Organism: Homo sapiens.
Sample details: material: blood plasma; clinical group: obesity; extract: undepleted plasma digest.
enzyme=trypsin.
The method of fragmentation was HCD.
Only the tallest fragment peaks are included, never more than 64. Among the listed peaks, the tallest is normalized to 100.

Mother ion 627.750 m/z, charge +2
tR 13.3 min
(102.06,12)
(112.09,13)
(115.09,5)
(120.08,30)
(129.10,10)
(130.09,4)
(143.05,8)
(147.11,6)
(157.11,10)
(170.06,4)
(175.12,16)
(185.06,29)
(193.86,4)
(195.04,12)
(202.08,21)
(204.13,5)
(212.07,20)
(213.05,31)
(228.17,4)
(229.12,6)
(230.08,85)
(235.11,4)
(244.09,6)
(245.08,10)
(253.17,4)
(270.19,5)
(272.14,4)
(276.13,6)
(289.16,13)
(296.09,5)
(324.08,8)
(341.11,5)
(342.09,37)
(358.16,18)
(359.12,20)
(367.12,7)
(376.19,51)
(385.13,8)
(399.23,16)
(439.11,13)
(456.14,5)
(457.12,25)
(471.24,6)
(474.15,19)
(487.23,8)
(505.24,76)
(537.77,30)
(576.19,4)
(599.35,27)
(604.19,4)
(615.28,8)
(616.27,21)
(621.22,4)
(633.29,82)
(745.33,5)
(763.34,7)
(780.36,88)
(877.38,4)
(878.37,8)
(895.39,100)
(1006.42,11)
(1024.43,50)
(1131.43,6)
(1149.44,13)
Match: DNEDFQESNR at M+1 - 0.90
Formula: C49H72N16O23 | Theoretical neutral mass: 1252.4956 Da | Explained intensity: 77% | Source protein: Ceruloplasmin (CP, P00450) | Taxon: Homo sapiens | Order not fixed by the main ion series: D1-N2
Peak annotations:
| m/z | ion |
|---|---|
| 895.39 | y7 |
| 780.36 | y6 |
| 230.08 | b2 |
| 633.29 | y5 |
| 505.24 | y4 |
| 376.19 | y3 |
| 1024.43 | y8 |
| 342.09 | b3-NH3 |
| 213.05 | b2-NH3 |
| 120.08 | immonium F |
| 457.12 | b4-NH3 |
| 616.27 | y5-NH3 |
| 202.08 | a2 |
| 212.07 | b2-H2O |
| 359.12 | b3 |
| 474.15 | b4 |
| 175.12 | y1 |
| 112.09 | immonium R-NH3 |
| 289.16 | y2 |
| 102.06 | immonium E |
| 1006.42 | y8-H2O |
| 157.11 | y1-H2O |
| 245.08 | int ED |
| 878.37 | y7-NH3 |
| 615.28 | y5-H2O |
| 487.23 | y4-H2O |
| 763.34 | y6-NH3 |
| 276.13 | int FQ |
| 244.09 | int NE |
| 341.11 | b3-H2O |
| 456.14 | b4-H2O |
| 272.14 | y2-NH3 |
| 877.38 | y7-H2O |
| 604.19 | b5-NH3 |
| 621.22 | b5 |